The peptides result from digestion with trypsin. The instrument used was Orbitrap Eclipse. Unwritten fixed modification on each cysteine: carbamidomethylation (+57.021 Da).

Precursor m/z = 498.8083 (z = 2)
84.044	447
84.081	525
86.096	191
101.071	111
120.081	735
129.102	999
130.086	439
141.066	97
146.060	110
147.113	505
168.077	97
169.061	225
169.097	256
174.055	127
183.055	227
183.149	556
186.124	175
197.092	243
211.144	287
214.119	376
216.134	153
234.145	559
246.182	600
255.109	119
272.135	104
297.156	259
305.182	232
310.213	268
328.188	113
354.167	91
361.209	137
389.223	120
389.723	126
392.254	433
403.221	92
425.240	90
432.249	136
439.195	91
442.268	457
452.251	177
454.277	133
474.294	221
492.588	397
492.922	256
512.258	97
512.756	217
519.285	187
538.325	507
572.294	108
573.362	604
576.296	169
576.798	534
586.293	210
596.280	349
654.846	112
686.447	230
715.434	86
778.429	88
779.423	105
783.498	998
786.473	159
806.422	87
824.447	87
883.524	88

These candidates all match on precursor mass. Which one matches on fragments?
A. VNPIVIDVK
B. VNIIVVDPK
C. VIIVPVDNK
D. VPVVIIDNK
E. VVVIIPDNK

Option A: VNPIVIDVK. Counting the matched b and y ions gives 9 for A, 4 for B, 2 for C, 1 for D and 1 for E.

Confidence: confident
Interpreted peaks: 84.081 immonium K-NH3 | 86.096 immonium L/I | 129.102 y1-H2O | 130.086 y1-NH3 | 147.113 y1 | 186.124 a2 | 197.092 b2-NH3 | 214.119 b2 | 246.182 y2 | 310.213 PIV internal | 328.188 VID internal | 361.209 y3 | 392.254 y7++ | 474.294 y4 | 538.325 PIVID internal | 573.362 y5 | 686.447 y6 | 783.498 y7